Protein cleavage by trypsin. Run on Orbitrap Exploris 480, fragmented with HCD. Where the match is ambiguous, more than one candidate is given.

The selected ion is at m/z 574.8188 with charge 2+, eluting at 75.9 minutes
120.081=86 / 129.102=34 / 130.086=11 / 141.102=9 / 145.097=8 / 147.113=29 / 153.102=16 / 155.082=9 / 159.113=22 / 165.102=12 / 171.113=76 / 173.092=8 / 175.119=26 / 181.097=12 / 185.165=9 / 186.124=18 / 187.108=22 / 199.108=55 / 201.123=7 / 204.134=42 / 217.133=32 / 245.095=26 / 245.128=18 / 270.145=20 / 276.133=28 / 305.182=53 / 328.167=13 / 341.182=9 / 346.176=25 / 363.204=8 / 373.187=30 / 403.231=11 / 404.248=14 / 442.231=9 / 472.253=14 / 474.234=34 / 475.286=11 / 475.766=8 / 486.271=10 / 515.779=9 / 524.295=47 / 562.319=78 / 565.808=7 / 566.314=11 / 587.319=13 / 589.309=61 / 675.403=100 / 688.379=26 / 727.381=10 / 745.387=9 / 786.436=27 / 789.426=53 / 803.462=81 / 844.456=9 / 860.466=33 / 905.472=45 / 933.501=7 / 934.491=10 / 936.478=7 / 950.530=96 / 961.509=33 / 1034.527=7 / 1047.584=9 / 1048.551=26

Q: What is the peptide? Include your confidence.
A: TPFQISAVTGK - 99%

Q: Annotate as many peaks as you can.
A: immonium F at 120.081, y1-H2O at 129.102, y1-NH3 at 130.086, y1 at 147.113, a2 at 171.113, b2-H2O at 181.097, y2-H2O at 186.124, y2-NH3 at 187.108, b2 at 199.108, int(IS) at 201.123, y2 at 204.134, int(PF-CO) at 217.133, int(PF) at 245.128, int(FQ) at 276.133, y3 at 305.182, b3-H2O at 328.167, b3 at 346.176, int(PFQ) at 373.187, y4 at 404.248, b4 at 474.234, y5 at 475.286, y9²⁺ at 475.766, int(PFQI) at 486.271, y10-NH3²⁺ at 515.779, y10²⁺ at 524.295, y6 at 562.319, prec-H2O²⁺ at 565.808, b5 at 587.319, y7 at 675.403, b7-H2O at 727.381, b7 at 745.387, y8-NH3 at 786.436, y8 at 803.462, b8 at 844.456, y9-NH3 at 933.501, y9 at 950.530, y10 at 1047.584
Likely interfering peptide: VSTATVWLDR [z=2] - y1 at 175.119, y3 at 403.231, y4 at 589.309, y5 at 688.379, y6 at 789.426, y7 at 860.466, y8 at 961.509